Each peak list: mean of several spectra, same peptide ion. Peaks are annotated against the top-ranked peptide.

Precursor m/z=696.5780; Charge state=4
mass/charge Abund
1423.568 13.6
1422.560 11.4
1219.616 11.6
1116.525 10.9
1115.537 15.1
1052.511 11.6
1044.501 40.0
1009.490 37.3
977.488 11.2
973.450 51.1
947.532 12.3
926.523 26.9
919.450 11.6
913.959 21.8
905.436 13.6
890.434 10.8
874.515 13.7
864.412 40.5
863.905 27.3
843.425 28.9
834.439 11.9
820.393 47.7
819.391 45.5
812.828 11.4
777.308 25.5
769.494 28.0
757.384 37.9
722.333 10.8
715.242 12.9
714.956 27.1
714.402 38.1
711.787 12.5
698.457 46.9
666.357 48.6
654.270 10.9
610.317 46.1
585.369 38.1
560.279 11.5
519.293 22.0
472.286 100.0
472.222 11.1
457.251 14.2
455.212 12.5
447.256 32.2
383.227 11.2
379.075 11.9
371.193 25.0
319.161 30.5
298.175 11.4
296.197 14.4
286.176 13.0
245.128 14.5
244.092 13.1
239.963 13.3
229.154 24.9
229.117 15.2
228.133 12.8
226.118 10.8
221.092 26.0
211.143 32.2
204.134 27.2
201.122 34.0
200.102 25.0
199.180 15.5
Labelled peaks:
- 204.13: y2
- 319.16: y3
- 447.26: y4
- 610.32: y5
- 757.38: y6
- 973.45: y8
- 1044.50: y9
- 1115.54: y10
- 200.10: b3
- 905.44: b9
- 560.28: b11^2+
- 286.18: int. TLA
- 1116.53: y10 M+1
Proposed peptide: AAGYELGKDITLAM[+15.9949]DCAASEFYKDGK 90%
Modified residues: oxidation on M14
Elemental formula: C121H187N29O42S2
Calculated monoisotopic mass: 2782.2830 Da
Share of listed intensity explained: 24%
Protein match: Enolase (eno, P0A6P9)
Protein positions: 232-257
Residues the ladder does not order: A1-G3, Y4-D9, I10-T11, L12-C16, S19-E20, G25-K26

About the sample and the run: This one is from Escherichia coli. These are HCD spectra.